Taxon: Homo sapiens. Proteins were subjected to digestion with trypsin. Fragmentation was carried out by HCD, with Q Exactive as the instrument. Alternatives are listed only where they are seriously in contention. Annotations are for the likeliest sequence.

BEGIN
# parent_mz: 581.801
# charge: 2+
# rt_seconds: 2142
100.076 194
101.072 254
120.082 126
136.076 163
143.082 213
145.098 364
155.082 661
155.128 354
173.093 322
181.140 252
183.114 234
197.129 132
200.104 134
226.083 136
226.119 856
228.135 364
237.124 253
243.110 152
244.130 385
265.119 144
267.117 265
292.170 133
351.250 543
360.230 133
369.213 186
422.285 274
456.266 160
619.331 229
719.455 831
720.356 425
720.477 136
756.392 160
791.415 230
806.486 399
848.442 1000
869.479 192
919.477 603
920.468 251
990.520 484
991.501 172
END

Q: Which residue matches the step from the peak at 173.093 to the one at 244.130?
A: That is a gap of 71.037, so it matches alanine (A) (residue mass 71.037).

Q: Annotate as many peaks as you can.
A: y1 at 181.14, y3 at 456.27, y4 at 619.33, y6 at 791.42, y7 at 848.44, y8 at 919.48, y9 at 990.52, b2 at 173.09, b3 at 244.13, y2-NH3 at 292.17, b2-H2O at 155.08, b3-H2O at 226.12, a2 at 145.10, internal AA at 143.08, internal AAG at 200.10, internal TY-CO at 237.12, internal TY at 265.12, Imm-Q at 101.07, Imm-F at 120.08, Imm-Y at 136.08

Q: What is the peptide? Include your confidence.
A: ATAAGATYFQR[Label:13C(6)] (confidence 0.99)